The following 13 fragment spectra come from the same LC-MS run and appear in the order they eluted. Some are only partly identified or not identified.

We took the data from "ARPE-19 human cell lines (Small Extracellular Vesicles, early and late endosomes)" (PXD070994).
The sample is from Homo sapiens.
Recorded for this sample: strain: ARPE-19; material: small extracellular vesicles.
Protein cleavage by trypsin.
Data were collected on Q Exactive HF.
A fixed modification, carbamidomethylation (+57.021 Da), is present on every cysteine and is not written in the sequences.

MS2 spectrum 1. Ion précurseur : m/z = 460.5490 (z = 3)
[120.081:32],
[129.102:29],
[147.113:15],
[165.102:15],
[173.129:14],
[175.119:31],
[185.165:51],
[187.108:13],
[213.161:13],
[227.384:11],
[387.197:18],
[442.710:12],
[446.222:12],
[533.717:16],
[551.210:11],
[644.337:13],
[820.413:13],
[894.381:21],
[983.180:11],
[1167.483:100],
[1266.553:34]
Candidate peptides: none found
Neutral mass: 1378.625 Da

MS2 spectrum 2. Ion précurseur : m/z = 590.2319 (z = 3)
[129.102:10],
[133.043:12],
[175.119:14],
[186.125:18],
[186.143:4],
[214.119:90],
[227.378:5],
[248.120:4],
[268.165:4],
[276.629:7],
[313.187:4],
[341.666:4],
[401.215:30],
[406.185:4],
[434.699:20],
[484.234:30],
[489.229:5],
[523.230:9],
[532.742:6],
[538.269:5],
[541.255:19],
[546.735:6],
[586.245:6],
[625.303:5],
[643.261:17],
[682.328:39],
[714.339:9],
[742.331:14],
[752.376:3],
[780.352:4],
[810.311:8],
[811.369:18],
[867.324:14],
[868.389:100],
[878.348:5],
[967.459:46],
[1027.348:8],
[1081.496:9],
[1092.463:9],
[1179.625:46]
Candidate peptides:
1. RPDGCGVCGGDDSTCR | 0.90
Formula: C64H105N25O28S3
Mass error: +0.9 ppm
Backbone bonds with an ion: 7 of 15
Neutral mass: 1767.674 Da
Labelled peaks: 133.04 C(cam) immonium; 175.12 y_1; 523.23 y_4; 586.25 b_5; 643.26 b_6; 714.34 a_7; 742.33 b_7; 810.31 y_7; 867.32 y_8; 1027.35 y_9
Probable second peptide in the scan: VNVGEGSHPER/2 at m/z 590.79, with 214.12 b_2; 313.19 b_3; 401.22 y_3; 625.30 y_5; 682.33 y_6; 811.37 y_7; 868.39 y_8; 967.46 y_9; 1081.50 y_10

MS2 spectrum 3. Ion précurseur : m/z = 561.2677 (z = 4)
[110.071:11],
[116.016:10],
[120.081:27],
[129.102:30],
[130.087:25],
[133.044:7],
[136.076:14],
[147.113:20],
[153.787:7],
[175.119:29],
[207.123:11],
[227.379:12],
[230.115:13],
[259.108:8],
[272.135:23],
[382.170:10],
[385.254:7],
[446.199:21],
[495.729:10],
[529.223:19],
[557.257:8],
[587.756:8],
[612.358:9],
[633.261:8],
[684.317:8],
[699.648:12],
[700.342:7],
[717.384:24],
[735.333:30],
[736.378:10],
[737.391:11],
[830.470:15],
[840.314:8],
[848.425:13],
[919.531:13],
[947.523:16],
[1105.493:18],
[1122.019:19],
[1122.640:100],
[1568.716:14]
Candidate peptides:
1. RDPCPHQVDCFLSRPTEK | 0.99
Formula: C94H148N30O30S2
Mass error: -0.1 ppm
Backbone bonds with an ion: 10 of 17
Neutral mass: 2241.042 Da
Labelled peaks: 110.07 H immonium; 120.08 F immonium; 129.10 y_1-H2O; 130.09 y_1-NH3; 133.04 C(cam) immonium; 147.11 y_1; 272.14 b_2; 382.17 b_6^2; 446.20 b_7^2; 495.73 b_8^2; 529.22 b_4; 612.36 y_5-H2O; 633.26 b_10^2; 717.38 y_6; 830.47 y_7; 848.43 y_14-H2O^2; 1105.49 b_9

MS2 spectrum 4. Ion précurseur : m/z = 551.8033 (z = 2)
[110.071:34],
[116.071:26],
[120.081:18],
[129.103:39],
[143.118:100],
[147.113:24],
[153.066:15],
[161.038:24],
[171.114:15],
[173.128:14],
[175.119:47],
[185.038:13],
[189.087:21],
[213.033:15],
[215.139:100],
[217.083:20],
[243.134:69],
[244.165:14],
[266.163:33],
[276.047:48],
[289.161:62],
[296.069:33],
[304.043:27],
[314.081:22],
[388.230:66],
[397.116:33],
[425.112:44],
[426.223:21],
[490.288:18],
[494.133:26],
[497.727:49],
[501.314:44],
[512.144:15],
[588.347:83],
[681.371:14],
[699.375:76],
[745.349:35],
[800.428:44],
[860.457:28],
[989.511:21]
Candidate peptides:
1. IEEQLTLEK | 0.75
Neutral mass: 1101.592 Da
Labelled peaks: 129.10 y_1-H2O; 147.11 y_1; 215.14 a_2; 243.13 b_2; 490.29 y_4; 989.51 y_8

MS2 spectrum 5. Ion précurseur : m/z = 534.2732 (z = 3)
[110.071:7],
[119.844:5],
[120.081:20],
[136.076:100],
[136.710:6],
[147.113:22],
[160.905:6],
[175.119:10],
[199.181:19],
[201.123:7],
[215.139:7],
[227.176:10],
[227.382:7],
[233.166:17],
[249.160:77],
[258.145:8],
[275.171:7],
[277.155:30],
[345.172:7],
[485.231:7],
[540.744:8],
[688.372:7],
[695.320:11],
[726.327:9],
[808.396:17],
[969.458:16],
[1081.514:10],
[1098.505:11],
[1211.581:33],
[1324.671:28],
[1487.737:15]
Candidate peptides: unknown
Neutral mass: 1599.798 Da

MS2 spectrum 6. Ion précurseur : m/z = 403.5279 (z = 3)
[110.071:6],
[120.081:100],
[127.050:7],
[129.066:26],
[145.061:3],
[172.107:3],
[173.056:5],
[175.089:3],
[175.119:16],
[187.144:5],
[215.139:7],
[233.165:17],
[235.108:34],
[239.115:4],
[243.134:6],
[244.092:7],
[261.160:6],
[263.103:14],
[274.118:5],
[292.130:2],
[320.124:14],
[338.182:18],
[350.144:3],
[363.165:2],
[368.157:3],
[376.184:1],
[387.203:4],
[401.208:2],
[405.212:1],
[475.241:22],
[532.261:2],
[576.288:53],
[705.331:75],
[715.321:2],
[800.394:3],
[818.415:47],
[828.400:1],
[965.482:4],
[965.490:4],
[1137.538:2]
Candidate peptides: not identified
Neutral mass: 1207.562 Da

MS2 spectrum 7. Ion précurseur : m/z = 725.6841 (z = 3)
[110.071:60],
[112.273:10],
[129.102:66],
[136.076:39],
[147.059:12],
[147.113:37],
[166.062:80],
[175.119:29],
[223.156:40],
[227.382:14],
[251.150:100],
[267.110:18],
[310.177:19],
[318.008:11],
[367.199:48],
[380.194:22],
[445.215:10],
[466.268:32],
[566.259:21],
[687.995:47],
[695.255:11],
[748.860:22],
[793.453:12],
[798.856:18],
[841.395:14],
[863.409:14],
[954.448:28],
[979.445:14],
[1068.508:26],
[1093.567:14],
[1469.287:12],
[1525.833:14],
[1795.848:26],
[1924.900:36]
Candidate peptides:
1. IHEADINADKDCDVLVGYK | 0.99
Formula: C93H147N25O33S
Mass error: -0.4 ppm
Backbone bonds with an ion: 13 of 18
Neutral mass: 2174.030 Da
Labelled peaks: 110.07 H immonium; 129.10 y_1-H2O; 136.08 Y immonium; 147.11 y_1; 223.16 a_2; 251.15 b_2; 267.11 internal HE; 310.18 y_2; 367.20 y_3; 380.19 b_3; 466.27 y_4; 566.26 b_5; 688.00 y_18^3; 748.86 y_13^2; 793.45 y_7; 798.86 b_14^2; 954.45 y_17-NH3^2; 979.45 b_9; 1068.51 y_9; 1795.85 y_16; 1924.90 y_17

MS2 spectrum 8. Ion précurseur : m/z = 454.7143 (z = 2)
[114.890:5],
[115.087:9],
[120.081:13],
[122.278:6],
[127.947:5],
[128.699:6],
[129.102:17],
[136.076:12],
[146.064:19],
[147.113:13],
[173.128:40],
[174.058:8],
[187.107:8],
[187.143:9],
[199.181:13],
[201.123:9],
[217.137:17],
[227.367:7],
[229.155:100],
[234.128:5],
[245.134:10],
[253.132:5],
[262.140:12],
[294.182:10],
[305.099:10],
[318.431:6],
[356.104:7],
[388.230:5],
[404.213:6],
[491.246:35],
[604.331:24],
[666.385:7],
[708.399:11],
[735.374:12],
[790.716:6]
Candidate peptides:
1. (+42.01)-MMSIQEK | 0.95
Formula: C37H65N9O13S2
Mass error: -0.3 ppm
Backbone bonds with an ion: 4 of 6
Neutral mass: 907.414 Da
Labelled peaks: 129.10 y_1-H2O; 146.06 a_1; 147.11 y_1; 174.06 b_1; 305.10 b_2; 404.21 y_3; 604.33 y_5; 735.37 y_6

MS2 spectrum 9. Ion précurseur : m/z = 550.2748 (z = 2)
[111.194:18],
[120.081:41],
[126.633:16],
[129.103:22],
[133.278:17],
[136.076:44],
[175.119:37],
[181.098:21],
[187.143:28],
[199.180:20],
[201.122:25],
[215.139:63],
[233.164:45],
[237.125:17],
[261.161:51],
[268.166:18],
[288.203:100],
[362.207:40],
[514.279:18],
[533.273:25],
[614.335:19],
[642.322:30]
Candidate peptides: not identified
Neutral mass: 1098.535 Da

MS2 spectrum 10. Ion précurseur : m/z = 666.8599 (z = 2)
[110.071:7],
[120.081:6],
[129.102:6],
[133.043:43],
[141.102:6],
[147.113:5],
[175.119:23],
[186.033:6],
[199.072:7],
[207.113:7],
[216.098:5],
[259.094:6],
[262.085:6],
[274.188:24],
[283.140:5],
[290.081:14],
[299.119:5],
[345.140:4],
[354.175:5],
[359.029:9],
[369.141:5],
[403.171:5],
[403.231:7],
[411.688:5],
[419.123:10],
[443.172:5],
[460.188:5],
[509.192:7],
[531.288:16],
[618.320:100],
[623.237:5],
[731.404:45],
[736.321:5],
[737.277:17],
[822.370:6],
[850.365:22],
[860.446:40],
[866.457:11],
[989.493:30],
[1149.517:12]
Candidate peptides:
1. APGQLALFSVSDK | 0.40
Neutral mass: 1331.705 Da
Labelled peaks: 120.08 F immonium; 129.10 y_1-H2O; 141.10 a_2; 147.11 y_1; 354.18 b_4; 866.46 y_8

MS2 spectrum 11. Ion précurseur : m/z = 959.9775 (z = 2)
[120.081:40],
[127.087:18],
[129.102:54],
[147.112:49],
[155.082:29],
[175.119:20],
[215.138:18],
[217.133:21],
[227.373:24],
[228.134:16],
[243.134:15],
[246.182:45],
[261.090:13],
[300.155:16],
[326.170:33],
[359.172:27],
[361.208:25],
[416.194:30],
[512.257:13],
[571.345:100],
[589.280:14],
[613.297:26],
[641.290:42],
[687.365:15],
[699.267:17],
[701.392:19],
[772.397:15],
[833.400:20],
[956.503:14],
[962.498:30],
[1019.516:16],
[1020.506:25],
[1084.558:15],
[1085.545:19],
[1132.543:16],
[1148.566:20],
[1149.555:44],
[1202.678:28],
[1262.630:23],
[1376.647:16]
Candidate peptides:
1. LEGPFNIESVM(+15.99)DPIDVK | 0.99
Formula: C85H135N19O29S
Mass error: +0.6 ppm
Backbone bonds with an ion: 9 of 16
Neutral mass: 1917.940 Da
Labelled peaks: 120.08 F immonium; 129.10 y_1-H2O; 147.11 y_1; 215.14 a_2; 243.13 b_2; 246.18 y_2; 300.16 b_3; 326.17 internal DPI; 359.17 internal PFN; 361.21 y_3; 416.19 internal GPFN; 571.35 y_5; 641.29 b_6-NH3; 833.40 y_7; 1019.52 y_9; 1084.56 y_10-CH4SO; 1148.57 y_10

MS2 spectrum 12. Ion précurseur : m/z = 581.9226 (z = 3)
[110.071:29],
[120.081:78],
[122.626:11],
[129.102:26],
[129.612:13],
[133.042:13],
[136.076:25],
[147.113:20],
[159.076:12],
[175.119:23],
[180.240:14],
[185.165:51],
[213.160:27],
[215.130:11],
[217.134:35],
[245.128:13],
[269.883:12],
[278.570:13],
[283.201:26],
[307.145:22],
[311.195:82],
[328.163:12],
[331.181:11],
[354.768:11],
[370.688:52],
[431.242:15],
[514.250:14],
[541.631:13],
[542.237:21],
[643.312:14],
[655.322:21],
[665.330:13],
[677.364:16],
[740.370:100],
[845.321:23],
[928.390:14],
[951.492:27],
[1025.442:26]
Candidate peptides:
1. M(+15.99)KEHIPFFEDM(+15.99)CK | 0.75
Neutral mass: 1742.746 Da
Labelled peaks: 110.07 H immonium; 120.08 F immonium; 129.10 y_1-H2O; 133.04 C(cam) immonium; 147.11 y_1; 307.15 y_2; 328.16 b_5^2; 542.24 b_4; 655.32 b_5; 845.32 y_6; 928.39 y_7-CH4SO; 1025.44 y_8-CH4SO

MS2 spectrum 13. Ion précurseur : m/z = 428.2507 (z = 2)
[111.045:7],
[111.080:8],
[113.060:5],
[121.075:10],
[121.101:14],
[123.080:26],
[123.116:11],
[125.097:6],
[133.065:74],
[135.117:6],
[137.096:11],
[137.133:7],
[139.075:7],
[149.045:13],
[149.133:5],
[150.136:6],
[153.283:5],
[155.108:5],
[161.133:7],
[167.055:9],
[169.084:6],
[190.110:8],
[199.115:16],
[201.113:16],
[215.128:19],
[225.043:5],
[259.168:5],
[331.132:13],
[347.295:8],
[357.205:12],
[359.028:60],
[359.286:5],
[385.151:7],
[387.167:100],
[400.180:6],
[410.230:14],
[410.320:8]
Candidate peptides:
1. AVDGGIPVK | 0.25
Neutral mass: 854.487 Da
Labelled peaks: 400.18 b_5